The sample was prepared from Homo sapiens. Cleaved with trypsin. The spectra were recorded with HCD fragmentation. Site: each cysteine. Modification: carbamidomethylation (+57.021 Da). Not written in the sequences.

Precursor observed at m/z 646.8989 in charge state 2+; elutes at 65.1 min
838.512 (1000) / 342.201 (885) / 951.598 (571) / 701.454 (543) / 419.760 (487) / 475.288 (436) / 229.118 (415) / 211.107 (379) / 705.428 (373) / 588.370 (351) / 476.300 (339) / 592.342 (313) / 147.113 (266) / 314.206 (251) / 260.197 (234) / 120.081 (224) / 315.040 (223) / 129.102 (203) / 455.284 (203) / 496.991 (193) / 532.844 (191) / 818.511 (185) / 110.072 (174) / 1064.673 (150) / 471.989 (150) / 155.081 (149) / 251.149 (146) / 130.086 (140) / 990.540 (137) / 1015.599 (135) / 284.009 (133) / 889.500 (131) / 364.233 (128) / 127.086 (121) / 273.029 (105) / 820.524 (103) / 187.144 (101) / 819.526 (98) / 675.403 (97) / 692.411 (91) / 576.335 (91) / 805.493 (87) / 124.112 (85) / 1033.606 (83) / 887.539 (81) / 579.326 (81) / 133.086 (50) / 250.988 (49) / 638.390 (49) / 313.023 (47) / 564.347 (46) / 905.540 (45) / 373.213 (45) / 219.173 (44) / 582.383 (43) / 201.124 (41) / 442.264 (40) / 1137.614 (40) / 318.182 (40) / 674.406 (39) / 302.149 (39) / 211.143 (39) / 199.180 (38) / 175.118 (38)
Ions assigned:
838.512  y(7)
342.201  b(3)
951.598  y(8)
701.454  y(6)
419.760  y(7)²⁺
475.288  y(4)
229.118  b(2)
211.107  b(2)-H2O
705.428  b(6)
588.370  y(5)
476.300  y(8)²⁺
592.342  b(5)
147.113  y(1)
314.206  a(3)
260.197  y(2)
129.102  y(1)-H2O
455.284  b(4)
532.844  y(9)²⁺
818.511  b(7)
110.072  immonium H
1064.673  y(9)
251.149  int. LH
130.086  y(1)-NH3
1015.599  b(9)-H2O
364.233  int. ILH
1033.606  b(9)
887.539  b(8)-H2O
638.390  prec-NH3²⁺
564.347  a(5)
905.540  b(8)
582.383  y(10)²⁺
201.124  a(2)
442.264  int. LLSQ
Suggested sequence: [Acetyl]-SVILHLLSQLK (99%)
PTMs: acetylation on the N-terminus | Chemical formula: C60H105N15O16 | Theoretical neutral mass: 1291.7864 Da | Mass error: -2.4 ppm | Explained intensity: 75% | Bonds covered: 10 of 10 | Protein: Oxysterol-binding protein-related protein 11 (OSBPL11, Q9BXB4) | Neutral mass: 1291.783 Da